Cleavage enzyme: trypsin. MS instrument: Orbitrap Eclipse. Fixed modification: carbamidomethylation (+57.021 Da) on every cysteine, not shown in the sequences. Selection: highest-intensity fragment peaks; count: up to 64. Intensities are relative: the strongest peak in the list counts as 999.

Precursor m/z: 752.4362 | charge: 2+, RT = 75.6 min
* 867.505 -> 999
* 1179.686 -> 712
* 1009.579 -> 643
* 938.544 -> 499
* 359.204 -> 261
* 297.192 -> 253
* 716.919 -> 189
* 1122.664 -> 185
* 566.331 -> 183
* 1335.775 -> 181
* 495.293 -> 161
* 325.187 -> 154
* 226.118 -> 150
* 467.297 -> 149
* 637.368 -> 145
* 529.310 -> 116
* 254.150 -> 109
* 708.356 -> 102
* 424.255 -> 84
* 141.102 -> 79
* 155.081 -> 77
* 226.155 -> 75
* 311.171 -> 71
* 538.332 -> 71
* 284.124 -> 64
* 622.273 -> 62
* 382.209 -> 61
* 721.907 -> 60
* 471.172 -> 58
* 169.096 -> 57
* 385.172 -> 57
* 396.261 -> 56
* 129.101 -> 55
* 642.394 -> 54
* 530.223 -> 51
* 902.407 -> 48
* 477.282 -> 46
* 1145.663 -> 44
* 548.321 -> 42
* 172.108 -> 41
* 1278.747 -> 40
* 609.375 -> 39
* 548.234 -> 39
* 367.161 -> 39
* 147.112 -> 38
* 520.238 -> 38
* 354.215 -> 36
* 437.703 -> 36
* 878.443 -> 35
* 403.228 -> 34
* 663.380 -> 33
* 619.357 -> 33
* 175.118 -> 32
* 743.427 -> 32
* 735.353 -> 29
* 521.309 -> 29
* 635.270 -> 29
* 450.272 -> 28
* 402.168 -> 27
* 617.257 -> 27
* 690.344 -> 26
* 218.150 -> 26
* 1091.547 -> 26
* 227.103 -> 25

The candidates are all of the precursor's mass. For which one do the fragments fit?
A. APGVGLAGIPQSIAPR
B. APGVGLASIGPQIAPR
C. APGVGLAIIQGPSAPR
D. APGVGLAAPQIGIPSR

D, peptide APGVGLAAPQIGIPSR. Matched b and y fragment ions: 14 for A, 14 for B, 14 for C and 20 for D.

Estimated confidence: confident, 99%
Peak annotations: a2+ = 141.102, internal PG = 155.081, b2+ = 169.096, y1+ = 175.118, b3+ = 226.118, internal PGV = 254.150, a4+ = 297.192, internal PGVG = 311.171, b4+ = 325.187, a5+ = 354.215, y3+ = 359.204, b5+ = 382.209, internal PGVGL = 424.255, a6+ = 467.297, b6-H2O+ = 477.282, b6+ = 495.293, y5+ = 529.310, a7+ = 538.332, b7-H2O+ = 548.321, b7+ = 566.331, a8+ = 609.375, b8-H2O+ = 619.357, b8+ = 637.368, y6+ = 642.394, y15++ = 716.919, precursor-H2O++ = 743.427, y8+ = 867.505, y9+ = 938.544, y10+ = 1009.579, y11+ = 1122.664, b13+ = 1145.663, y12+ = 1179.686, y13+ = 1278.747, y14+ = 1335.775